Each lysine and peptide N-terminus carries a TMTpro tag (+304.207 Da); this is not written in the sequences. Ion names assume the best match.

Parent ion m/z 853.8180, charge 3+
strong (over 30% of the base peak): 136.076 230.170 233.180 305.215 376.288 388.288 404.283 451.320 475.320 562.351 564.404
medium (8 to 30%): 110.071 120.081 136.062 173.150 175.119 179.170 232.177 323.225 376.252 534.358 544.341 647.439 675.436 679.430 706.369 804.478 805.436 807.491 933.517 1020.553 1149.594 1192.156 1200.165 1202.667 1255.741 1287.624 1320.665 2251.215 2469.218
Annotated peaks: 305.215 [intact tag], 376.288 [a1], 404.283 [b1], 451.320 [y1], 475.320 [b2], 534.358 [a3], 544.341 [b3-H2O], 562.351 [b3], 564.404 [y2], 647.439 [a4], 675.436 [b4], 679.430 [y3], 804.478 [b5], 807.491 [y4], 933.517 [b6], 1020.553 [b7], 1149.594 [b8], 1320.665 [b10]
Peptide call: VASLEESEGNKQDLK
Confidence in the match: 99%
PTMs: only the fixed ones | Formula: C92[13C]21H190N22[15N]6O37 | Precursor mass error: -2.0 ppm | Backbone bonds with an ion: 13 of 14 | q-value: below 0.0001 | Source protein: Cytoskeleton-associated protein 4 (CKAP4, Q07065) | Residues: 273-287 | Precursor neutral mass: 2558.432 Da

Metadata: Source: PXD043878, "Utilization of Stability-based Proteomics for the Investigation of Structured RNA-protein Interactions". The sample material stems from Homo sapiens. Sample details: strain: LNCaP; material: nuclear lysate. Digestion of the proteins employed trypsin. Tandem mass spectra were obtained on Orbitrap Exploris 480 by means of HCD fragmentation.